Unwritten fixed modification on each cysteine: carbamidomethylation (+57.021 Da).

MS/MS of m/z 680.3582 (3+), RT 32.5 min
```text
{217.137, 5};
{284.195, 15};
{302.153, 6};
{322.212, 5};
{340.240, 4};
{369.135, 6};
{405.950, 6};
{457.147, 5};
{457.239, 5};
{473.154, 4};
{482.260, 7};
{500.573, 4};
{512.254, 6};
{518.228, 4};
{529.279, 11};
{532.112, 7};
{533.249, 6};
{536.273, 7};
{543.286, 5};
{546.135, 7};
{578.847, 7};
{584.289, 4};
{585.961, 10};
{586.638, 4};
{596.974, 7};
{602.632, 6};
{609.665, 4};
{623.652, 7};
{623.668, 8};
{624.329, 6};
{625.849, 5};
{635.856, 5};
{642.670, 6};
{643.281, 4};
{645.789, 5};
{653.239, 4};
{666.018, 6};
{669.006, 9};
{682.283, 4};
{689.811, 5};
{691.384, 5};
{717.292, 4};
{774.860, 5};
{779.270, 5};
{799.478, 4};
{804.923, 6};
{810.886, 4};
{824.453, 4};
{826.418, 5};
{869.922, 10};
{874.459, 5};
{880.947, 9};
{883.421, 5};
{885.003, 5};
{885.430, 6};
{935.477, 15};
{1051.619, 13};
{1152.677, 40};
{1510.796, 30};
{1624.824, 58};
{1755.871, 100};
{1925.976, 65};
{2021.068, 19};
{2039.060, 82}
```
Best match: LGIMNENDTPRPSGPTLVK
Confidence: 0.90
Also possible: none
Chemical formula: C87H147N25O29S
Calculated mass: 2038.0517 Da
Error: +0.5 ppm
Cleavages seen: 8 of 18
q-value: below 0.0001
Order not fixed by the main ion series: N7-D8, P10-K19
Peak identities:
m/z 1051.62: y10
m/z 1152.68: y11
m/z 691.38: y13^2
m/z 1510.80: y14
m/z 1624.82: y15
m/z 1755.87: y16
m/z 585.96: y16^3
m/z 623.65: y17^3
m/z 1925.98: y18
m/z 284.20: b3
m/z 529.28: b5
m/z 625.85: y12-17^2
m/z 869.92: y16-17^2
m/z 512.25: b5-17
m/z 2039.06: precursor
m/z 302.15: int(GIM)

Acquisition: The analysed material came from Brucella abortus. Recorded for this sample: material: cell lysate; extract: Strep-tag affinity pull-down of MpcA (MagStrep XT beads). Digest: trypsin. Which instrument? timsTOF Pro.